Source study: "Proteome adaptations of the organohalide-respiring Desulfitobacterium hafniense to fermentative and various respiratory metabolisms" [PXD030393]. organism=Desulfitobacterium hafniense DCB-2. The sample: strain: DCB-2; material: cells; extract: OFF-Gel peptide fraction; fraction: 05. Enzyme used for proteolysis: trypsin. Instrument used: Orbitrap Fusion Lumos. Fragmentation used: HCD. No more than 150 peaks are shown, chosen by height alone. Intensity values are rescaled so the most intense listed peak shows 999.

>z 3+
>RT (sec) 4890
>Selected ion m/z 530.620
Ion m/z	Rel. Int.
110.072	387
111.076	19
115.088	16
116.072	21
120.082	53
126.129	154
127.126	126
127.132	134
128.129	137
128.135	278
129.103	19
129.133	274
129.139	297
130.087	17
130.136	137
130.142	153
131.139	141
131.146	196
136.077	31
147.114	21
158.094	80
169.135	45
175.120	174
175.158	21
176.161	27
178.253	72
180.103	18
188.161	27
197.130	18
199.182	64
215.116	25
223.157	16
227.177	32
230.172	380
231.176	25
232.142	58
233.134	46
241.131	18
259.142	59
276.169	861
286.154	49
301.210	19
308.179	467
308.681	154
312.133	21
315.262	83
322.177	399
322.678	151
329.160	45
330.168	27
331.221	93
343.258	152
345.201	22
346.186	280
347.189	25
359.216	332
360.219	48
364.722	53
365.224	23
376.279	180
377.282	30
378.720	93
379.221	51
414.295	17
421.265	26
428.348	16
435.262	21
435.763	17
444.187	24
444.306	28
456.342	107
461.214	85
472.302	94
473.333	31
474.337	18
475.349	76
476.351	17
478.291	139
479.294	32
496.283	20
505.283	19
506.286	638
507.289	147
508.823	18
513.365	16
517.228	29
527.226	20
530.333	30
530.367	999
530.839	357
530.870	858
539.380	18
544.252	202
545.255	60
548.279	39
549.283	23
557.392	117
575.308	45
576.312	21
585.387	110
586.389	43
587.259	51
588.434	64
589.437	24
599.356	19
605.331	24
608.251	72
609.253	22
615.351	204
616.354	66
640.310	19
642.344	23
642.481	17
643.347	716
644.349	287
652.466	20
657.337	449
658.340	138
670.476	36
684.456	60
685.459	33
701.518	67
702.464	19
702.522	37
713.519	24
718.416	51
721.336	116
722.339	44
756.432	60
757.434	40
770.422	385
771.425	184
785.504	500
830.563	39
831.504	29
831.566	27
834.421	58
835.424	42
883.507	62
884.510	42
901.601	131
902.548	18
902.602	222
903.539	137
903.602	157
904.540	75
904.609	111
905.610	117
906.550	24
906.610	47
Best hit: [TMT6plex]-EFHIILM[Oxidation]DNGR (secure)
Modifications: a TMT 6/10/11-plex tag on the N-terminus and oxidation on M7 | Share of listed intensity explained: 53% | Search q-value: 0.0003 | Protein: 4Fe-4S ferredoxin-type domain-containing protein (Dhaf_3083, B8G045) | Residues: 286-296 | Measured neutral mass: 1588.838 Da | Residues the ladder does not order: none
Fragment ions: 110.07 H immonium, 111.08 H immonium 13C, 120.08 F immonium, 126.13 tag reporter, 127.13 tag reporter, 127.13 tag reporter, 128.13 tag reporter, 128.14 tag reporter, 129.13 tag reporter, 129.14 tag reporter, 130.14 tag reporter, 130.14 tag reporter, 131.14 tag reporter, 131.15 tag reporter, 158.09 y1-NH3, 175.12 y1, 215.12 y2-NH3, 230.17 whole tag, 231.18 whole tag 13C, 232.14 y2, 322.18 b3²⁺, 322.68 b3²⁺ 13C, 329.16 y3-NH3, 331.22 a1, 346.19 y3, 347.19 y3 13C, 359.22 b1, 360.22 b1 13C, 378.72 b4²⁺, 379.22 b4²⁺ 13C, 435.26 b5²⁺, 435.76 b5²⁺ 13C, 444.19 y4-NH3, 461.21 y4, 478.29 a2, 479.29 a2 13C, 506.29 b2, 507.29 b2 13C, 544.25 y5-CH4SO, 545.26 y5-CH4SO 13C, 608.25 y5, 609.25 y5 13C, 615.35 a3, 616.35 a3 13C, 643.35 b3, 644.35 b3 13C, 657.34 y6-CH4SO, 658.34 y6-CH4SO 13C, 721.34 y6, 722.34 y6 13C, 756.43 b4, 757.43 b4 13C, 770.42 y7-CH4SO, 771.43 y7-CH4SO 13C, 834.42 y7, 835.42 y7 13C, 883.51 y8-CH4SO, 884.51 y8-CH4SO 13C